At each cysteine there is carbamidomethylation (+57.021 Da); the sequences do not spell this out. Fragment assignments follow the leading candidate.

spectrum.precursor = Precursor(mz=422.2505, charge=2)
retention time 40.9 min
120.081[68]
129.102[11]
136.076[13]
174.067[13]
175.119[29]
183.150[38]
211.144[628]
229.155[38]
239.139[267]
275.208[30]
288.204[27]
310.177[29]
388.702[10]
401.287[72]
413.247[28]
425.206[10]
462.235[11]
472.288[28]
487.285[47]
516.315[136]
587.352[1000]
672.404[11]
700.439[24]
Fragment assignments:
175.119	y(1)+
229.155	a(2)+
239.139	b(2)-H2O+
288.204	y(2)+
310.177	b(3)-H2O+
401.287	y(3)+
413.247	precursor-H2O++
425.206	b(4)-H2O+
516.315	y(4)+
587.352	y(5)+
700.439	y(6)+
Proposed peptide: (+42.01)-TIADIIR, probability 50% or (+42.01)-TLADLIR, probability 50%

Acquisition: The sample material stems from Homo sapiens. Cleavage enzyme: trypsin. Precursors were fragmented using HCD.